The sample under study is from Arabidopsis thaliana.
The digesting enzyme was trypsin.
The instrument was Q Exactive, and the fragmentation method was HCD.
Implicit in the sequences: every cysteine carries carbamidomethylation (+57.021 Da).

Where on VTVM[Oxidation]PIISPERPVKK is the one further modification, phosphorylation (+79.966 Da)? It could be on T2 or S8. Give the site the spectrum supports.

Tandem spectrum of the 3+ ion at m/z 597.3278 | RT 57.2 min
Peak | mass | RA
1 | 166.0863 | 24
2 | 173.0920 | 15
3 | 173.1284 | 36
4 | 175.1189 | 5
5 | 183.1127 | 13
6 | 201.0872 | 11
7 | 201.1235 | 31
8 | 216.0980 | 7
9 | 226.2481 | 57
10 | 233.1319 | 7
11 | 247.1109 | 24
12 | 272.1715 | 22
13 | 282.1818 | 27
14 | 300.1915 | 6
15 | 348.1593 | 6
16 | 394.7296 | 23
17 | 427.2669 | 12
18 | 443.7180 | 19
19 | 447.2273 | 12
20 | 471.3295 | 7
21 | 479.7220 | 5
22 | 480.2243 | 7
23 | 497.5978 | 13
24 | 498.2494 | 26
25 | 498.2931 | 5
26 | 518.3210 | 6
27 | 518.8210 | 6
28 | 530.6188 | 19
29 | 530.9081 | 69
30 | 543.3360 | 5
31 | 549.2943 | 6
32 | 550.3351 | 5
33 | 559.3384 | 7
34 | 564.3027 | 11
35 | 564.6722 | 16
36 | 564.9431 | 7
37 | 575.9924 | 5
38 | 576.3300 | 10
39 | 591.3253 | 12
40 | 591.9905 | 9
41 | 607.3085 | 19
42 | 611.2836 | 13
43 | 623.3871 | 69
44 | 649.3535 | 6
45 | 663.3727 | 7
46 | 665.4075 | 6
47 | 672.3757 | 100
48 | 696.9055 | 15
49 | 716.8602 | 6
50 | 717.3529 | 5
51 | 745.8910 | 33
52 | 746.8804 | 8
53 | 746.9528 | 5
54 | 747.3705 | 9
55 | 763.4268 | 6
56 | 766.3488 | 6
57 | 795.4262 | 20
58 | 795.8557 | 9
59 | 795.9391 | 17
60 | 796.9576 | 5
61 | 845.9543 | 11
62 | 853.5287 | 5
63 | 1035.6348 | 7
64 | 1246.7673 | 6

Agreement with b2 at 201.1235, y11++ at 672.3757 and y12++ at 745.8910 is found for S8 but not for T2. The modification resides on S8; written in full, VTVM[Oxidation]PIIS[Phospho]PERPVKK.

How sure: 99%
Labelled peaks: 173.1284 [a2], 183.1127 [b2-H2O], 201.1235 [b2], 247.1109 [int VM[Oxidation]], 282.1818 [b3-H2O], 300.1915 [b3], 348.1593 [int TVM[Oxidation]], 427.2669 [y7++], 447.2273 [b4], 471.3295 [y4], 497.5978 [y12+++], 518.3210 [y9-H3PO4++], 518.8210 [y9-H3PO4++ isotope], 530.6188 [y13+++], 564.3027 [y14+++], 564.6722 [p-H3PO4+++], 575.9924 [p-CH4SO+++], 576.3300 [p-CH4SO+++ isotope], 591.3253 [p-H2O+++], 623.3871 [y11-H3PO4++], 663.3727 [y11-H2O++], 672.3757 [y11++], 696.9055 [y12-H3PO4++], 745.8910 [y12++], 763.4268 [y13-CH4SO++], 795.4262 [y13++], 796.9576 [y14-H3PO4++], 845.9543 [y14++], 853.5287 [y7], 1035.6348 [y9-H3PO4]